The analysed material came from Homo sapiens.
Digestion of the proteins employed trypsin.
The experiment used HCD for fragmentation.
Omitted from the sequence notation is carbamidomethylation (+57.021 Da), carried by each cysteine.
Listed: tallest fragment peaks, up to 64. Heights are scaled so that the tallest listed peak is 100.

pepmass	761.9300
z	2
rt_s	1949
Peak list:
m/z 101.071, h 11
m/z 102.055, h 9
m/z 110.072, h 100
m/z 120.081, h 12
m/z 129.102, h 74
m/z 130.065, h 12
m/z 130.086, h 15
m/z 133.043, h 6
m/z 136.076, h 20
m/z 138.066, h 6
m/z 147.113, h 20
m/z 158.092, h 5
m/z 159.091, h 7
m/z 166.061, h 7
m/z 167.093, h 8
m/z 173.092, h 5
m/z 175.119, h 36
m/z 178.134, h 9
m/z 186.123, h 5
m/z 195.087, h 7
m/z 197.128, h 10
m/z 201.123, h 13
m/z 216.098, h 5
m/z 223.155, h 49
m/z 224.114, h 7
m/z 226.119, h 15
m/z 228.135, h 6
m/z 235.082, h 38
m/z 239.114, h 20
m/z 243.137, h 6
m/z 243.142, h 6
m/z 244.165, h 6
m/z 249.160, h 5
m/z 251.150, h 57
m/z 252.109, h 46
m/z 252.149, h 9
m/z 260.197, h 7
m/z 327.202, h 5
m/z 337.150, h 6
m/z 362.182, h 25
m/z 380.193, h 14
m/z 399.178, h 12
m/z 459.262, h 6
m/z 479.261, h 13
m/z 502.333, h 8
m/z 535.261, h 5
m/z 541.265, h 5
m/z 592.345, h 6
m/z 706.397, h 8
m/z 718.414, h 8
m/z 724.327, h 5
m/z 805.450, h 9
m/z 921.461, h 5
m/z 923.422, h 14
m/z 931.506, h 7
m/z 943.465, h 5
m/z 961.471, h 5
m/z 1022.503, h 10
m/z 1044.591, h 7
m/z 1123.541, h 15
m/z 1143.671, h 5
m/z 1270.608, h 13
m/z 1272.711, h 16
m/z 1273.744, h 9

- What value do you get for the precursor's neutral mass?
  Neutral mass: 1521.845 Da; formula: (m/z − 1.00728) × 2.

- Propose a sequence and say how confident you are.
  HLEVLNVSENKLK [99%]

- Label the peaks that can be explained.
  110.072 (immonium H), 129.102 (y1-H2O), 251.150 (b2), 223.155 (a2), 362.182 (b3-H2O), 147.113 (y1), 1272.711 (y11), 130.086 (y1-NH3), 380.193 (b3), 479.261 (b4), 102.055 (immonium E), 805.450 (b7), 718.414 (y6), 502.333 (y4), 260.197 (y2), 592.345 (b5), 228.135 (internal-LN), 1143.671 (y10), 327.202 (internal-VLN)